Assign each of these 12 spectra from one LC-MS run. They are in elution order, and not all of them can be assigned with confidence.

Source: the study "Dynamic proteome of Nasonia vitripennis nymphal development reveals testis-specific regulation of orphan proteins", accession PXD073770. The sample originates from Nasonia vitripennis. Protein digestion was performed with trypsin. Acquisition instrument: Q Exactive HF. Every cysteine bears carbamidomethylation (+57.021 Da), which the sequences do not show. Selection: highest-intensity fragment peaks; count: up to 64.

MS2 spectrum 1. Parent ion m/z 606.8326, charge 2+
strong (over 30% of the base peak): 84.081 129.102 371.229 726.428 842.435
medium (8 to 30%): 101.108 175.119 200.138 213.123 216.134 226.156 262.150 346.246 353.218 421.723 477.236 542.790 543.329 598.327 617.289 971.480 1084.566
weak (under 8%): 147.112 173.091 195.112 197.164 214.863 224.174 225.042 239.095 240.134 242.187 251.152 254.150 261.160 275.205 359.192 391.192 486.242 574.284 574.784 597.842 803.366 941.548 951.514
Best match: KLEPKPEESR (prob. 99%)
Molecular formula: C52H89N15O18
Theoretical neutral mass: 1211.6510 Da
Mass error: -0.3 ppm
Bond coverage: 7 of 9
Source protein: Uncharacterized protein (100122648, A0A7M7LMH3)
Residues: 117-126
Assigned peaks: y1 +R (175.119), y2 +S (262.150), y3 +E (391.192), y5 +PE (617.289), y7 +PK (842.435), y7 2+ (421.723), y8 +E (971.480), y8 2+ (486.242), y9 +L (1084.566), y9 2+ (542.790), b2 +KL (242.187), b3 +E (371.229), b8 (951.514), y8-H2O 2+ (477.236), b2-H2O (224.174), b3-H2O (353.218), a1 (101.108), precursor-NH3 2+ (598.327), internal-PK (226.156), K-NH3 immonium (84.081)

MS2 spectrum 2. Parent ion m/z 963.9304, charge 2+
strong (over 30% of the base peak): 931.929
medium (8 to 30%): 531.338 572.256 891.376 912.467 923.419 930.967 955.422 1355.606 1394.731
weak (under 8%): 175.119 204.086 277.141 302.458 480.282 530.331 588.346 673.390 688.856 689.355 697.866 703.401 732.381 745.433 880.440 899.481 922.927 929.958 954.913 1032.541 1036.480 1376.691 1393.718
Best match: HRYDGFDKEM(ox)NANASR (prob. 60%)
Assigned peaks: y1 +R (175.119), y9 (1036.480), y12 +GFD (1355.606), b4 (572.256), b7 +GFD (891.376), b2-NH3 (277.141), precursor-CH4SO 2+ (931.929), precursor-H2O 2+ (954.913), precursor-NH3 2+ (955.422)

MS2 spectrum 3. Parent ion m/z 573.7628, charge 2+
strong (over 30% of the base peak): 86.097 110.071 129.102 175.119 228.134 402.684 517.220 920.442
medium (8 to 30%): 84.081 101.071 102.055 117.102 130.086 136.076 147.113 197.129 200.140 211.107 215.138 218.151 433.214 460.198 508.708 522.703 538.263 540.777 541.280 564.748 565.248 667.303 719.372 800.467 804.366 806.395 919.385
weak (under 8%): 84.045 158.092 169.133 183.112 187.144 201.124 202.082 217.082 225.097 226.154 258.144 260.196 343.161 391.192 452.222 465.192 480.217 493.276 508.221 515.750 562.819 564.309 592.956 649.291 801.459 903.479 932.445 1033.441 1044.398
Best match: INDHEFTDR (prob. 99%)
Molecular formula: C48H71N15O18
Theoretical neutral mass: 1145.5102 Da
Mass error: +0.8 ppm
Bond coverage: 7 of 8
Assigned peaks: y1 +R (175.119), y3 +TD (391.192), y4 +F (538.263), y5 +E (667.303), y6 +H (804.366), y6 2+ (402.684), y7 +D (919.385), y7 2+ (460.198), y8 +N (1033.441), y8 2+ (517.220), b2 +IN (228.134), b3 +D (343.161), b4 +H (480.217), y1-NH3 (158.092), y5-H2O (649.291), y8-NH3 2+ (508.708), b2-NH3 (211.107), a2 (200.140), a4 (452.222), precursor-NH3 2+ (565.248), internal-TD (217.082), E-H2O immonium (84.045), L/I immonium (86.097), E immonium (102.055), H immonium (110.071)

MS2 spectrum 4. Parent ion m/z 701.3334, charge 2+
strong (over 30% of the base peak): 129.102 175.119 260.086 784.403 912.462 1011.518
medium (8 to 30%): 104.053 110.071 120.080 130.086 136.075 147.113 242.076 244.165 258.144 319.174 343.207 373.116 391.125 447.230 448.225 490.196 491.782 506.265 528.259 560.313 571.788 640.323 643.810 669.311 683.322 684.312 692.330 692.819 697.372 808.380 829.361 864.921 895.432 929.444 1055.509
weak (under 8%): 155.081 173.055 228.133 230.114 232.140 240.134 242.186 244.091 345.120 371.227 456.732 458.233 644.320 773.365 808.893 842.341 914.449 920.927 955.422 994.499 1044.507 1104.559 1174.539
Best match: DGSMVQSHLQSGR (prob. 99%)
Molecular formula: C55H92N20O21S
Theoretical neutral mass: 1400.6467 Da
Mass error: +4.0 ppm
Bond coverage: 12 of 12
Assigned peaks: y1 +R (175.119), y2 +G (232.140), y3 +S (319.174), y4 +Q (447.230), y5 +L (560.313), y6 +H (697.372), y7 +S (784.403), y8 +Q (912.462), y8 2+ (456.732), y9 +V (1011.518), y9 2+ (506.265), y10 2+ +M (571.788), y12 2+ +GS (643.810), b2 +DG (173.055), b3 +S (260.086), b4 +M (391.125), b5 +V (490.196), b8 +QSH (842.341), b9 +L (955.422), y8-NH3 (895.432), y8-NH3 2+ (448.225), y9-NH3 (994.499), b3-H2O (242.076), b4-H2O (373.116), precursor-H2O 2+ (692.330), precursor-NH3 2+ (692.819), internal-VQ (228.133), M immonium (104.053), H immonium (110.071)

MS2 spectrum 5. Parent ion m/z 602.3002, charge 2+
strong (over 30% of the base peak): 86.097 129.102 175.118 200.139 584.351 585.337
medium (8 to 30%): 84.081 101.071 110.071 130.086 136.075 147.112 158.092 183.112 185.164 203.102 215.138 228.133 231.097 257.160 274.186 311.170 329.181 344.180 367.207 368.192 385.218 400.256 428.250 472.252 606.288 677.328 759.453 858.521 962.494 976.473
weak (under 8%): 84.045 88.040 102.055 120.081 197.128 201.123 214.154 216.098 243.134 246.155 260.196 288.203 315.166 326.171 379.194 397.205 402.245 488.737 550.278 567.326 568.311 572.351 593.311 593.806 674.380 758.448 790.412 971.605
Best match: NLSDHTEFLK (prob. 90%)
Molecular formula: C53H82N14O18
Theoretical neutral mass: 1202.5932 Da
Mass error: -6.1 ppm
Bond coverage: 4 of 9
Assigned peaks: y1 +K (147.112), y2 +L (260.196), y8 (976.473), y8 2+ (488.737), b2 +NL (228.133), b3 +S (315.166), y1-H2O (129.102), y1-NH3 (130.086), y6-NH3 2+ (379.194), a2 (200.139), E-H2O immonium (84.045), K-NH3 immonium (84.081), L/I immonium (86.097), D immonium (88.040), E immonium (102.055), H immonium (110.071), F immonium (120.081)

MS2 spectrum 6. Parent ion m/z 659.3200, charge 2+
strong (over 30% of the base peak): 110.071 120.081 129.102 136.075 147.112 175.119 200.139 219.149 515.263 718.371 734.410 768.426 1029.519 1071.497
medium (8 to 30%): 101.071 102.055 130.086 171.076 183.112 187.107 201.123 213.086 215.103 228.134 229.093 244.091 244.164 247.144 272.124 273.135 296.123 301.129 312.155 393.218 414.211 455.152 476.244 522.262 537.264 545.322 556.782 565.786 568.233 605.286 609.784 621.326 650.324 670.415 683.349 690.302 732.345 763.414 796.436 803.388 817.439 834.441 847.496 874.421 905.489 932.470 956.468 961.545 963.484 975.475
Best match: VFDCIMNYKK (prob. 99%)
Molecular formula: C59H92N14O16S2
Theoretical neutral mass: 1316.6257 Da
Mass error: -0.2 ppm
Bond coverage: 6 of 9
Source protein: Tr-type G domain-containing protein (A0A7M7G7I0)
Residues: 286-295
Assigned peaks: y1 +K (147.112), y5 (683.349), y6 +I (796.436), y7 +C (956.468), y8 +D (1071.497), y9 2+ +F (609.784), b2 +VF (247.144), y1-H2O (129.102), y1-NH3 (130.086), a2 (219.149), F immonium (120.081), Y immonium (136.075)
Likely co-fragmented peptide: GGNENILVEM(ox)VK (2+, m/z 659.84): b3 (229.093), y3 (393.218), y5 (621.326), y6 (734.410), y7 (847.496)

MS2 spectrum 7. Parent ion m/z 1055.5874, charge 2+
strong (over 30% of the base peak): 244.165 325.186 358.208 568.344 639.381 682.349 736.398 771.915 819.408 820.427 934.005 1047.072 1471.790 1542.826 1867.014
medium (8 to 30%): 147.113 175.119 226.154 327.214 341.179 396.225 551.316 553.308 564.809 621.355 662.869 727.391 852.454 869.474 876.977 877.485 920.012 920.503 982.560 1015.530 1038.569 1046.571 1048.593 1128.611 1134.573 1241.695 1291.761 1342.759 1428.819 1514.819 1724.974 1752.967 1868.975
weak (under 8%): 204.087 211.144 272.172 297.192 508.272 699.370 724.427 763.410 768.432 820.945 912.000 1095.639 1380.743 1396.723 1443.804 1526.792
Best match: QRGELAITLLVHYKDEPK (prob. 90%)
Molecular formula: C95H156N26O28
Theoretical neutral mass: 2109.1582 Da
Mass error: +1.0 ppm
Bond coverage: 6 of 17
Assigned peaks: y1 +K (147.113), y2 +P (244.165), y8 (1015.530), y9 +L (1128.611), y9 2+ (564.809), y10 +L (1241.695), y10 2+ (621.355), y11 +T (1342.759), b7 (768.432), b8 +T (869.474), b9 +L (982.560), b10 +L (1095.639), b16 (1867.014), b16 2+ (934.005), y2-H2O (226.154), y11-H2O 2+ (662.869), b8-NH3 (852.454), precursor-H2O 2+ (1046.571), precursor-NH3 2+ (1047.072)

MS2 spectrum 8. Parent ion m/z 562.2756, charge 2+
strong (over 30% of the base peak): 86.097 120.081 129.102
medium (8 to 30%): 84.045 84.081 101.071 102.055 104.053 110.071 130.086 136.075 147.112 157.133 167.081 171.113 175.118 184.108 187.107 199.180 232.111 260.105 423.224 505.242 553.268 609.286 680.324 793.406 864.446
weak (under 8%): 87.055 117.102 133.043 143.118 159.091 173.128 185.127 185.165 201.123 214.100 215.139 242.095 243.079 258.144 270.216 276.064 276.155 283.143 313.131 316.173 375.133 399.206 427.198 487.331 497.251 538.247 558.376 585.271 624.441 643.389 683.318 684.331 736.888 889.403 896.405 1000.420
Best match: QMAIAADFEK (prob. 99%)
Molecular formula: C49H78N12O16S
Theoretical neutral mass: 1122.5379 Da
Mass error: -1.2 ppm
Bond coverage: 8 of 9
Source protein: Aspartate--tRNA ligase, cytoplasmic (100122479, A0A7M7G7E5)
Residues: 281-290
Assigned peaks: y1 +K (147.112), y2 +E (276.155), y3 +F (423.224), y4 +D (538.247), y5 +A (609.286), y6 +A (680.324), y7 +I (793.406), y8 +A (864.446), b2 +QM (260.105), y1-H2O (129.102), y1-NH3 (130.086), y2-H2O (258.144), b2-H2O (242.095), b2-NH3 (243.079), b3-H2O (313.131), b4-NH3 (427.198), b5-H2O (497.251), b7-H2O (683.318), a1 (101.071), a2 (232.111), precursor-H2O 2+ (553.268), internal-AI-CO (157.133), internal-AI (185.127), E-H2O immonium (84.045), K-NH3 immonium (84.081), L/I immonium (86.097), E immonium (102.055), M immonium (104.053), F immonium (120.081)

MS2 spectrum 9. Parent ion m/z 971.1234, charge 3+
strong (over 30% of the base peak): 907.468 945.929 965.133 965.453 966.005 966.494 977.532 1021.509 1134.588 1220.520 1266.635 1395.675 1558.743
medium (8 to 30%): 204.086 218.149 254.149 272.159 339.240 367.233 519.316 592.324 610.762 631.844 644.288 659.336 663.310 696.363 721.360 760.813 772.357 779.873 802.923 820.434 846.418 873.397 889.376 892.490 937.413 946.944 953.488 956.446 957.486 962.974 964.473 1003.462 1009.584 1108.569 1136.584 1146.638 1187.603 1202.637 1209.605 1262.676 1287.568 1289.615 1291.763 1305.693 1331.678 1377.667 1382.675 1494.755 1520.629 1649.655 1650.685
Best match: RHEAFMTTMDANDEKINSVEQFAAR (prob. 90%)
Molecular formula: C122H191N37O42S2
Theoretical neutral mass: 2910.3389 Da
Mass error: +3.3 ppm
Bond coverage: 11 of 24
Assigned peaks: y5 (592.324), y6 +E (721.360), y7 +V (820.434), y8 +S (907.468), y9 +N (1021.509), y10 +I (1134.588), y11 +K (1262.676), y11 2+ (631.844), y12 2+ +E (696.363), y15 2+ +AND (846.418), b6 (772.357), b7 +T (873.397), b10 +TMD (1220.520), b10 2+ (610.762), b13 +AND (1520.629), b13 2+ (760.813), b14 +E (1649.655), b15 2+ +K (889.376), b16 2+ +I (945.929), b8-H2O (956.446), b16-NH3 2+ (937.413), precursor-H2O 3+ (965.133), precursor-NH3 3+ (965.453)

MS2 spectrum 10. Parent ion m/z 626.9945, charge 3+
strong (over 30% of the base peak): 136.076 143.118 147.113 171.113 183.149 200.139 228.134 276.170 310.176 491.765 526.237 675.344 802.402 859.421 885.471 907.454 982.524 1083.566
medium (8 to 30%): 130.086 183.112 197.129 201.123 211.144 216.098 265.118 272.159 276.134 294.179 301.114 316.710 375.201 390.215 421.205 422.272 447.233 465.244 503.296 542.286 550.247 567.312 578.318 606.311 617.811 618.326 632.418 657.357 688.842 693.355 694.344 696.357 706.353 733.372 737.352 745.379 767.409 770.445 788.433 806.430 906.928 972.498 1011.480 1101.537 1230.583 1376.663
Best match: FKNIFQEIYEKEYK (prob. 99%)
Molecular formula: C90H131N19O25
Theoretical neutral mass: 1877.9564 Da
Mass error: +2.8 ppm
Bond coverage: 10 of 13
Source protein: Isocitrate dehydrogenase [NADP] (A0A7M7GAJ9)
Residues: 291-304
Assigned peaks: y1 +K (147.113), y2 +Y (310.176), y4 +KE (567.312), y5 +E (696.357), y6 +Y (859.421), y7 +I (972.498), y8 +E (1101.537), y10 +FQ (1376.663), y10 2+ (688.842), y11 2+ +I (745.379), y12 2+ +N (802.402), b2 +FK (276.170), b3 +N (390.215), b4 +I (503.296), b7 +FQE (907.454), y1-NH3 (130.086), y3-H2O (421.205), y9-H2O 2+ (606.311), internal-NIF (375.201), internal-YEKE (550.247), Y immonium (136.076)

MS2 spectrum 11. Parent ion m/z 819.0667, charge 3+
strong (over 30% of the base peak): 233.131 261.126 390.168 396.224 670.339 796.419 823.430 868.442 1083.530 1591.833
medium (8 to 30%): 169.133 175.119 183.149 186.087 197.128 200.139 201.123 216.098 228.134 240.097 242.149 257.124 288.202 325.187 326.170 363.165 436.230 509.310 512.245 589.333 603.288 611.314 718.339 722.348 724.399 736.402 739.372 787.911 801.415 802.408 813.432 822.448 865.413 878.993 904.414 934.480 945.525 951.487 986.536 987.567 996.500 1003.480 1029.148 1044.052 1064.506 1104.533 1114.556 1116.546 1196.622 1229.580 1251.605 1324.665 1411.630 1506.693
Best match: NPTAQVQPLNYDYQSFTAEIR (prob. 98%)
Molecular formula: C109H163N29O36
Theoretical neutral mass: 2454.1816 Da
Mass error: -1.3 ppm
Bond coverage: 12 of 20
Source protein: L-type lectin-like domain-containing protein (A0A7M7QLK1)
Residues: 422-442
Assigned peaks: y1 +R (175.119), y2 +I (288.202), y5 +TAE (589.333), y6 +F (736.402), y7 +S (823.430), y8 +Q (951.487), y9 +Y (1114.556), y10 +D (1229.580), y12 +NY (1506.693), b5 (512.245), b6 +V (611.314), b7 +Q (739.372), b7-NH3 (722.348)
Likely co-fragmented peptide: M(ox)LEFTNIPGLQISQPTPHGFGR (3+, m/z 819.42): b2 (261.126), b3 (390.168), y4 (436.230), y6 (670.339), b7 (865.413), y8 (868.442), y9 (996.500), y10 (1083.530), y11 (1196.622), y12 (1324.665), y15 (1591.833)

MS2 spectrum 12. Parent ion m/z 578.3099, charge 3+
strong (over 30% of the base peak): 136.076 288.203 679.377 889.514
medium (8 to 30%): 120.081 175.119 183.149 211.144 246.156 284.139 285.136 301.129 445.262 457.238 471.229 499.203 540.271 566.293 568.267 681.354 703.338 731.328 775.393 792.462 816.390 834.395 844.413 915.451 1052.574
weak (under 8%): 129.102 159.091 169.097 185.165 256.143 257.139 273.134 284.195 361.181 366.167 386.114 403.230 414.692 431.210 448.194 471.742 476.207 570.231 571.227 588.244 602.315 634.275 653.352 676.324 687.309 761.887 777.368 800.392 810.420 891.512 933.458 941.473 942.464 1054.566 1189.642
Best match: IPWFHYPIIYDIR (prob. 99%)
Molecular formula: C88H121N19O18
Theoretical neutral mass: 1731.9137 Da
Mass error: -3.4 ppm
Bond coverage: 11 of 12
Assigned peaks: y1 +R (175.119), y2 +I (288.203), y3 +D (403.230), y4 +Y (566.293), y5 +I (679.377), y6 +I (792.462), y7 +P (889.514), y7 2+ (445.262), y8 +Y (1052.574), y9 +H (1189.642), y11 2+ +WF (761.887), y12 2+ +P (810.420), b2 +IP (211.144), b5 +WFH (681.354), b6 +Y (844.413), b7 +P (941.473), a2 (183.149), a5 (653.352), internal-PW-CO (256.143), internal-FH-CO (257.139), internal-HY-CO (273.134), internal-PW (284.139), internal-FH (285.136), internal-HY (301.129), internal-PWF (431.210), internal-FHY (448.194), internal-PWFH (568.267), internal-PIIYD (602.315), internal-WFHY (634.275), internal-PWFHY (731.328), F immonium (120.081), Y immonium (136.076), W immonium (159.091)
Likely co-fragmented peptide: ENCIAVIVGTVTDDAR (3+, m/z 578.29): y2 (246.156), y3 (361.181), y4 (476.207), b5 (588.244), y6 (676.324), b6 (687.309), b7 (800.392), y8 (834.395), y9 (933.458)